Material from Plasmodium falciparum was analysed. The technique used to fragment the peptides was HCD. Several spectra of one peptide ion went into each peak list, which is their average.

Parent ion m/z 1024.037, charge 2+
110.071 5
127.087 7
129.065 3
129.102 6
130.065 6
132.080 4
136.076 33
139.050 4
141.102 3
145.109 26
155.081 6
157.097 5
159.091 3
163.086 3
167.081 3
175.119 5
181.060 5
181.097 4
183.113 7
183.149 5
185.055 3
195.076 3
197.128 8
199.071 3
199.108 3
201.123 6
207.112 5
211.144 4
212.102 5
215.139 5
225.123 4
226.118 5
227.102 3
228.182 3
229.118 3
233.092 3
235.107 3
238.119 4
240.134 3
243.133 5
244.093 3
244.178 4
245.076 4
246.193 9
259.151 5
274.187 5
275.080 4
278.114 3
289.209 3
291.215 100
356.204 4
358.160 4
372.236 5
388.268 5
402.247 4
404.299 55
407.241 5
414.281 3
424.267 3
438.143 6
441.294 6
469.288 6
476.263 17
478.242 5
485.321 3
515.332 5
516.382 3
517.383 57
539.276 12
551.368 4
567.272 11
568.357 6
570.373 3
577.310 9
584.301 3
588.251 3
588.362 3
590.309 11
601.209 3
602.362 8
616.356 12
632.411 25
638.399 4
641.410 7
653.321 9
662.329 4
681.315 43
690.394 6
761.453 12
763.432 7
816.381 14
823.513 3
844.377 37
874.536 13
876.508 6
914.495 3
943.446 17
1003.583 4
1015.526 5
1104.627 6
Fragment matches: 136.076 is immonium Y, 145.109 is whole tag, 183.113 is int. VT-H2O, 201.123 is int. VT, 215.139 is int. EI-CO, 225.123 is int. EI-H2O, 229.118 is int. DL, 243.133 is int. EI, 244.178 is b1, 245.076 is int. ED, 274.187 is y1-NH3, 275.080 is int. C[+57.0215]N, 278.114 is int. NY, 291.215 is y1, 358.160 is int. IED, 404.299 is y2, 407.241 is b2, 438.143 is int. YC[+57.0215]N, 517.383 is y3, 539.276 is a3, 567.272 is b3, 601.209 is int. YC[+57.0215]NY, 632.411 is y4, 653.321 is a4, 681.315 is b4, 761.453 is y5, 816.381 is a5, 844.377 is b5, 874.536 is y6, 943.446 is b6, 1003.583 is y7, 1015.526 is precursor-NH3++, 1104.627 is y8
Putative IDs:
#1 [+144.1021]-VYC[+57.0215]NYVTEIEDLIK[+144.1021] (0.99)
Modifications: an iTRAQ 4-plex tag on the N-terminus, carbamidomethylation on C3 and an iTRAQ 4-plex tag on K14; Calculated monoisotopic mass: 2046.0587 Da; Backbone bonds with an ion: 13 of 13; Order not fixed by the main ion series: none